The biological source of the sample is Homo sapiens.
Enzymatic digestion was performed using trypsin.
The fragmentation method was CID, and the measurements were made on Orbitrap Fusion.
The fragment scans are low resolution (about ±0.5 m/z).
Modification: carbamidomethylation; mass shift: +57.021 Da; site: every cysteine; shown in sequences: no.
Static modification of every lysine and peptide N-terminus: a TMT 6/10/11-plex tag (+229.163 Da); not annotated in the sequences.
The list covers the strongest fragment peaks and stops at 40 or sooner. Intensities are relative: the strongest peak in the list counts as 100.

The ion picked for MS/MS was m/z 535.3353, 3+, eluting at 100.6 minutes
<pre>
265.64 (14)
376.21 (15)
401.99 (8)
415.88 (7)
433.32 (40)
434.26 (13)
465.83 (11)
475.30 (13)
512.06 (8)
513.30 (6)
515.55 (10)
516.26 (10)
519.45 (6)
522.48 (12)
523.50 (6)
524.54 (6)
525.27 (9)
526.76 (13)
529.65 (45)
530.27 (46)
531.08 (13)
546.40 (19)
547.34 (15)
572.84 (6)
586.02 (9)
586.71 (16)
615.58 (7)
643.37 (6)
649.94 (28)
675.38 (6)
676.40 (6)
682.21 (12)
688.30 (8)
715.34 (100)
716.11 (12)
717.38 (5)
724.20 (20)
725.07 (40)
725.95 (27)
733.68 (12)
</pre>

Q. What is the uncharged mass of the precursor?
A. With 1.00728 as the proton mass, (m/z − 1.00728) × 3 = 1602.984 Da.

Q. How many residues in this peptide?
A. Peptide length = 10 residues.

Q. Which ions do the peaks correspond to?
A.
376.21: y(1)
433.32: y(2)
546.40: y(3)
675.38: y(4)
415.88: b(5)++
530.27: b(7)++
586.71: b(8)++
434.26: y(2) isotope

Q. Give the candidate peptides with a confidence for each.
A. LRPSFVEIGK (98%)

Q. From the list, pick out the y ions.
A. y1, y2, y3 and y4.

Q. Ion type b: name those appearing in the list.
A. b5, b7 and b8.

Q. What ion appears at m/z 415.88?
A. The ion b(5)++ accounts for m/z 415.88: the first 5 residues (LRPSF), charge 2+.

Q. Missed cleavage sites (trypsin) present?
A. The peptide contains none.